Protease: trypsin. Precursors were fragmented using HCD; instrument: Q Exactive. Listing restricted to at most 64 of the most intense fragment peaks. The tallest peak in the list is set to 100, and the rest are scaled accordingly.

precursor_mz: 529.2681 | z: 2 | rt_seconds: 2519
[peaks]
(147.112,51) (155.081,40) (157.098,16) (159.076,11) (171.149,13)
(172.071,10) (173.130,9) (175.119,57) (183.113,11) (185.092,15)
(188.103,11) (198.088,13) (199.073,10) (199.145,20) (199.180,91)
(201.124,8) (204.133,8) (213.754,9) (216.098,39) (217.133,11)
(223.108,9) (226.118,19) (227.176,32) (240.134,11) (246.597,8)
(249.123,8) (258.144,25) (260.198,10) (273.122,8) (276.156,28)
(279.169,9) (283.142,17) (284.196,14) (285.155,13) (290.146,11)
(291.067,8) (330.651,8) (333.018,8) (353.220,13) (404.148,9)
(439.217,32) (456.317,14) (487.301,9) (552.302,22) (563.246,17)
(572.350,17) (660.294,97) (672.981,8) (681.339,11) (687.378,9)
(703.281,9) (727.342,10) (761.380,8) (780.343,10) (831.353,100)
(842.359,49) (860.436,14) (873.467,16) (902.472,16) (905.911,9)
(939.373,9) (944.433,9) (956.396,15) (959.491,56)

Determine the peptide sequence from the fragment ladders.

Precursor m/z 529.2681, charge 2+, neutral mass 1056.522 Da.

With water plus a proton (19.018) as the starting point, the y ladder from the C-terminus reads:
y1 175.119: +156.101 = R
y2 290.146: +115.027 = D
y? 563.246: +273.100 = a gap that could be C(+57.02) + L/I, or S + W
y? 660.294: +97.048 = P
y? 831.353: +171.059 = a gap that could be G + N
y? 944.433: +113.080 = L/I
Subtracting the last y ion from MH+: 113.10 = L/I

b fragments, read from the N-terminus, starting with one proton (1.007):
b2 227.176: +226.169 = maybe L/I + L/I
b3 284.196: +57.020 = G

Given the precursor mass, the b ion at 284.196 and the y ion at 660.294 break bonds that are 114.05 apart: N

So far the sequence reads LLGNP<gap 273.100>DR, with masses in place of the unread parts. Leu and Ile weigh the same, so both are written L.

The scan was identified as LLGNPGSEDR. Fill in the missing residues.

273.100 Da is GSE, whose residues add up to 273.096.
Whole peptide: calculated 1056.520 Da, measured 1056.522.

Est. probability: 0.99
Assignments:
- 175.119: y1
- 199.180: a2
- 227.176: b2
- 273.122: y2-NH3
- 284.196: b3
- 285.155: internal LGN
- 290.146: y2
- 330.651: y6^2
- 563.246: y5
- 660.294: y6
- 831.353: y8
- 944.433: y9